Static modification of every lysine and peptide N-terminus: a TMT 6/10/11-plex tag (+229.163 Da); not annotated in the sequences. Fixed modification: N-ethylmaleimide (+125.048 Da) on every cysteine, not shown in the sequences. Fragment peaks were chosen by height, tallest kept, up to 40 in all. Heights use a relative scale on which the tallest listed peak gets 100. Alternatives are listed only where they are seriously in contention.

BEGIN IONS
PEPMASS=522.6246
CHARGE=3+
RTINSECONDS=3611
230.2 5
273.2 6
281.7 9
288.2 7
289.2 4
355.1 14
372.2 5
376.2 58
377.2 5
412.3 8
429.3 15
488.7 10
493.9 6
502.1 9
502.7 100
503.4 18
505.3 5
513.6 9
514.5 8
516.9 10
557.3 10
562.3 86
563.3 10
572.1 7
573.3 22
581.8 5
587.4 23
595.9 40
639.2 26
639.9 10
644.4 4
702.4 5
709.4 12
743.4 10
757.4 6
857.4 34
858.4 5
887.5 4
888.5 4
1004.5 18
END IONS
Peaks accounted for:
y1	376.2
y2	562.3
y2++	281.7
y3	709.4
y3++	355.1
y4++	412.3
y5++	505.3
b3	557.3
b4	743.4
b4++	372.2
b5	857.4
b5++	429.3
b6	1004.5
b6++	502.7
b7++	595.9
b6-H2O++	493.9
p-H2O+++	516.9
y1 13C	377.2
y2 13C	563.3
b5 13C	858.4
Interpretation: EPTWNFWK - very strong, 99%
Modifications: only the fixed ones
Elemental formula: C71[13C]8H110N14[15N]2O17
Precursor mass error: +4.8 ppm
Share of listed intensity explained: 70%
Bond coverage: 5 of 7
Taxon: Mus musculus
Observed mass: 1564.852 Da
Stretches of unproven order: E1-T3

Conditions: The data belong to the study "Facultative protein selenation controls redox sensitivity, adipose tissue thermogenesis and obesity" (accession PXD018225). Species: Mus musculus. Protein cleavage by trypsin. The instrument was LTQ Orbitrap Velos, and the fragmentation method was CID. Fragment masses are of low resolution, good to about 0.5 m/z.